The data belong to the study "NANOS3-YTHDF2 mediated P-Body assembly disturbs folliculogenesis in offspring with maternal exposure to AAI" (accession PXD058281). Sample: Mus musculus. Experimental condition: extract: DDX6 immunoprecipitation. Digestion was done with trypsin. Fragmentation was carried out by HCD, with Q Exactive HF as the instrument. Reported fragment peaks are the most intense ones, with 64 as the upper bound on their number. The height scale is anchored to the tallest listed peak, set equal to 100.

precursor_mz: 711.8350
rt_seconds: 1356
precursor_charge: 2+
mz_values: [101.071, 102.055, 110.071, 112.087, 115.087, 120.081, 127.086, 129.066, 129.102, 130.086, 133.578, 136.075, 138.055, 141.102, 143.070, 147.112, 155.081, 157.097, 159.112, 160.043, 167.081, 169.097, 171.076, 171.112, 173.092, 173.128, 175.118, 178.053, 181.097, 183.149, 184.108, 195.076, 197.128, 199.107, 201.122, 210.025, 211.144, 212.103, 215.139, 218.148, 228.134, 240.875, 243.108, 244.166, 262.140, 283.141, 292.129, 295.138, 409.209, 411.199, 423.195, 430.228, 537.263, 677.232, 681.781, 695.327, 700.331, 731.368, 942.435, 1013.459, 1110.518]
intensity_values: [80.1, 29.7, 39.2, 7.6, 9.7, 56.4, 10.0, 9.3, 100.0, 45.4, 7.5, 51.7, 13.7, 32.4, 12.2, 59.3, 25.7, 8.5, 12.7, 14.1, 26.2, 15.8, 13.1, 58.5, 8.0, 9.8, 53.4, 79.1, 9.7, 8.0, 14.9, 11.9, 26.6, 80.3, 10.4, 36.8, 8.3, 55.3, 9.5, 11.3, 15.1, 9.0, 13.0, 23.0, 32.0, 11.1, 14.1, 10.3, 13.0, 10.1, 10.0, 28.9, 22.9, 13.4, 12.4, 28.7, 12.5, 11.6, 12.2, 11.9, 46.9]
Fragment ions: y1+ at 147.112; y2+ at 262.140; y3+ at 409.209; y4+ at 537.263; y5+ at 700.331; y7+ at 942.435; y8+ at 1013.459; y9+ at 1110.518; b2+ at 199.107; y1-H2O+ at 129.102; y1-NH3+ at 130.086; b2-H2O+ at 181.097; b3-H2O+ at 295.138; a2+ at 171.112; int. NPA at 283.141; int. PANQ at 411.199; imm(Q) at 101.071; imm(F) at 120.081; imm(Y) at 136.075
Proposed peptide: TPNPANQYQFDK (99%)
Modifications: none
Error: -1.5 ppm
Explained intensity: 47%
Protein match: THO complex subunit 5 homolog (Thoc5, Q8BKT7)
Protein positions: 413-424
Organism: Mus musculus
Residues whose order the peaks leave open: T1-P2, N6-Q7